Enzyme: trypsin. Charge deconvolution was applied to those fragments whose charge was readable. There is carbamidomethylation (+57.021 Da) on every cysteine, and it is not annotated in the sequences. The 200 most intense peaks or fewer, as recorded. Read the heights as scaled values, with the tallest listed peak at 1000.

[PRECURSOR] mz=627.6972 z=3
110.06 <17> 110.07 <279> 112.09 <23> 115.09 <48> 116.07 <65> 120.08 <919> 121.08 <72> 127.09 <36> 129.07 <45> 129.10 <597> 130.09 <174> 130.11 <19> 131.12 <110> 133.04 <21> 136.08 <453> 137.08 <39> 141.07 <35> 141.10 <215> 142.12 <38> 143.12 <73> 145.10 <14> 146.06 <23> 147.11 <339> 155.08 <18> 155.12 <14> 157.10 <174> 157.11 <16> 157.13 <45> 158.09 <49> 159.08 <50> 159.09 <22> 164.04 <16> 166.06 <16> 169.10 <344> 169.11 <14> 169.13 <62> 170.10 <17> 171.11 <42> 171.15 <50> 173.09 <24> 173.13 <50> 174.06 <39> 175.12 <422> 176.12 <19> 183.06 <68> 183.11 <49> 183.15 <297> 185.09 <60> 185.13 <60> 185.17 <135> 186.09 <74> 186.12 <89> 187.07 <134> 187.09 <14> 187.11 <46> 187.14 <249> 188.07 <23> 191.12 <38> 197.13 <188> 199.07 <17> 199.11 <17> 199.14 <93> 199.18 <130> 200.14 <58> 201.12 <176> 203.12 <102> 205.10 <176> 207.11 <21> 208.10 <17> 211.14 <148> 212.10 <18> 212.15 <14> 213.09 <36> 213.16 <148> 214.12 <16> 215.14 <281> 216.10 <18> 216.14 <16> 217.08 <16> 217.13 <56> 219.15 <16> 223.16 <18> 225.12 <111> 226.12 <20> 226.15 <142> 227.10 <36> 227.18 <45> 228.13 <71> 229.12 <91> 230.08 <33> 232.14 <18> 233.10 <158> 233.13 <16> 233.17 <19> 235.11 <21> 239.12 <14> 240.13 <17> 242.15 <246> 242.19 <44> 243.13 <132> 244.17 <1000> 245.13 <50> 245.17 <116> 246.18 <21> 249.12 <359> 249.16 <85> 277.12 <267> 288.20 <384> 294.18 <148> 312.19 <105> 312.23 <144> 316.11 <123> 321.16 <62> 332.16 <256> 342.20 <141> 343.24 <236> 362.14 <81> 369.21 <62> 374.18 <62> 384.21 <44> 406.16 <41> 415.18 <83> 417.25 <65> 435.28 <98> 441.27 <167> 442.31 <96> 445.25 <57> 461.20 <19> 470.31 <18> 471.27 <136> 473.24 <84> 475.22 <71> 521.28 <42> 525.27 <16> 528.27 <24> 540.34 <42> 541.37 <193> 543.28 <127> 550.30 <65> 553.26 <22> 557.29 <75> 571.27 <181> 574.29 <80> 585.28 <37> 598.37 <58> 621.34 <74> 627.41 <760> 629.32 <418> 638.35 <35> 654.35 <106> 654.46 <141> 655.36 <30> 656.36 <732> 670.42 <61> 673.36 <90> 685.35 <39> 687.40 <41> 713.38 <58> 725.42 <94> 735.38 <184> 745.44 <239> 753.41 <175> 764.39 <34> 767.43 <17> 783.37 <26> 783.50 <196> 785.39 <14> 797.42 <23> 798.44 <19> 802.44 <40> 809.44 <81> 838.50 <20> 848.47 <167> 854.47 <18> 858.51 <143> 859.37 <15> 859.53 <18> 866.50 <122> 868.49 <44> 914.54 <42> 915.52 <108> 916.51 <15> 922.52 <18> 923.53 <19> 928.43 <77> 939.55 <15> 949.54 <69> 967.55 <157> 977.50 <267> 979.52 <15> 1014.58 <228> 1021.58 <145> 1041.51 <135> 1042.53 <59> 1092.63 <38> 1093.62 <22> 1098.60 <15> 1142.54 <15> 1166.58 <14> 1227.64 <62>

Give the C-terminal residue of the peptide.
K, that is, lysine.

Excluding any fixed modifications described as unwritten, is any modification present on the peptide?
No modifications to list.

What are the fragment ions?
  244.17 y2
  656.36 b6
  129.10 y1-18
  147.11 y1
  343.24 y3
  141.10 b3-18(2+)
  783.50 y7
  541.37 y5
  753.41 b7
  130.09 y1-17
  441.27 int EIVV
  967.55 b9
  294.18 int PIT-18
  312.23 int IVV
  226.15 y2-18
  654.46 y6
  342.20 int EIV
  316.11 int GEE
  866.50 b8
  245.17 y2 isotope
  312.19 int PIT
  442.31 y4
  725.42 a7
  473.24 int MEIV
  415.18 int GEEV
  362.14 int TME
  557.29 b5
  949.54 b9-18
  374.18 int MEI
  1227.64 b11
  242.19 b2
  914.54 y8
  638.35 b6-18
  838.50 a8
  130.11 y1-18 isotope
  939.55 a9
  1098.60 b10

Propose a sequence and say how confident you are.
IKGEEVPITMEIVVVPK
Estimated confidence: secure, 99%

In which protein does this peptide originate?
DNA-directed RNA polymerase subunit beta (LOC118270423, A0A9R0DVK6, Spodoptera frugiperda), residues 586 to 602 (not unique: other genes encoding it, 2).

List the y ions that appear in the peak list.
y1, y2, y3, y4, y5, y6, y7 and y8.

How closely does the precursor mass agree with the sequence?
The calculated m/z comes out at 627.6970, for an error of +0.3 ppm.